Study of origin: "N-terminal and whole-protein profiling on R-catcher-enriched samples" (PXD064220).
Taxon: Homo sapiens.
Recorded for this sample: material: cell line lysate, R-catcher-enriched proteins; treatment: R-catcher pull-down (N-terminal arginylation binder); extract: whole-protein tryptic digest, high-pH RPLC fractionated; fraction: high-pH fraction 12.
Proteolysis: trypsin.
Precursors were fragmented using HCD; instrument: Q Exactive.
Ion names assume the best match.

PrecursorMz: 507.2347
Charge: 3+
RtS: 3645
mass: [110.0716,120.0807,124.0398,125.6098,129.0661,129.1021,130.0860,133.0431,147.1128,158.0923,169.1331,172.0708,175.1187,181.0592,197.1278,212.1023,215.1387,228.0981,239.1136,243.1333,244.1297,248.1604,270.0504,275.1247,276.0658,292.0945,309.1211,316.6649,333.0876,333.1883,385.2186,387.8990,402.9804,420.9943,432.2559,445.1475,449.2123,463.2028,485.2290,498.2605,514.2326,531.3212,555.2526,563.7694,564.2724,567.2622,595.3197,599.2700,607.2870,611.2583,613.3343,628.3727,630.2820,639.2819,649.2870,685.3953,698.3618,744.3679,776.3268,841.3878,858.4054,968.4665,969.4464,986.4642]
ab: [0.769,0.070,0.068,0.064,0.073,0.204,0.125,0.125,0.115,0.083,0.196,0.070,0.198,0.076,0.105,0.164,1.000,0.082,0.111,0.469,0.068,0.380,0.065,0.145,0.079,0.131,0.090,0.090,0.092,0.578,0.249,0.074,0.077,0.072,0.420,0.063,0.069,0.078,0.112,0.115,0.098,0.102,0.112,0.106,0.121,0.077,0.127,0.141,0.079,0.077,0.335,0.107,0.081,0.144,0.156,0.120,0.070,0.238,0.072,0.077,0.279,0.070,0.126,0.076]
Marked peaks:
147.11	y1
248.16	y2
385.22	y3
613.33	y5
744.37	y6
858.41	y7
986.46	y8
567.26	y9++
639.28	y11++
243.13	b2
776.33	b7
129.10	y1-H2O
130.09	y1-NH3
595.32	y5-H2O
841.39	y7-NH3
968.47	y8-H2O
969.45	y8-NH3
485.23	y8-NH3++
607.29	y11-CH4SO++
630.28	y11-H2O++
215.14	a2
239.11	int(HT)
292.09	int(SGM(ox))
110.07	H immonium
Peptide: LESGM(ox)QNMS(fo)IHTK, probable
Molecular formula: C61H102N18O23S2; Mass error: +1.1 ppm; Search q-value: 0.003; Species: Homo sapiens